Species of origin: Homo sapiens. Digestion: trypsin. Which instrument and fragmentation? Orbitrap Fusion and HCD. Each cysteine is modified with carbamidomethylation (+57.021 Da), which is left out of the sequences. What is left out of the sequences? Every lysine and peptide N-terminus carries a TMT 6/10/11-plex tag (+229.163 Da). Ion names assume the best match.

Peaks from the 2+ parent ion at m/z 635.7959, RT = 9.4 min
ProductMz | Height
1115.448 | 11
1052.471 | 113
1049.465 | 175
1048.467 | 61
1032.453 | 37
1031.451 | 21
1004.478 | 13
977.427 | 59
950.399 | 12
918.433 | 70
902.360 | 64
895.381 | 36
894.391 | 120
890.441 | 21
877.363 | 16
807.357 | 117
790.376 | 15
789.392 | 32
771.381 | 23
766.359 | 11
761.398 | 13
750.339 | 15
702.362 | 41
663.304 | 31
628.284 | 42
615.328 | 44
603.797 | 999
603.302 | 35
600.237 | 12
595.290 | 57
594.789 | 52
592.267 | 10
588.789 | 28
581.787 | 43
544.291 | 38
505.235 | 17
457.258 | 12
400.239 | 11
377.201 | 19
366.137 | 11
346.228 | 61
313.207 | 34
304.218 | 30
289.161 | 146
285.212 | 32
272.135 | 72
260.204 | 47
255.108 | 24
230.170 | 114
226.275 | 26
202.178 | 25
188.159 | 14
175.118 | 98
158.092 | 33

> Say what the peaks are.
- 175.118: y1 +R
- 289.161: y2 +N
- 505.235: y4 +SE
- 592.267: y5 +S
- 663.304: y6 +A
- 750.339: y7 +S
- 807.357: y8 +G
- 894.391: y9 +S
- 377.201: b1 +M(+15.99)
- 766.359: b6
- 158.092: y1-NH3
- 272.135: y2-NH3
- 877.363: y9-NH3
- 400.239: b2-CH4SO
- 457.258: b3-CH4SO
- 544.291: b4-CH4SO
- 615.328: b5-CH4SO
- 702.362: b6-CH4SO
- 789.392: b7-CH4SO
- 918.433: b8-CH4SO
- 603.797: precursor-CH4SO++
- 230.170: whole tag

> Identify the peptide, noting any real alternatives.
{"M(+15.99)SGSASSENR": "99%"}

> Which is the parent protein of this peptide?
Trans-Golgi network integral membrane protein 2 (TGOLN2, O43493), residues 346 to 355.

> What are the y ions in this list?
y1, y2, y4, y5, y6, y7, y8 and y9.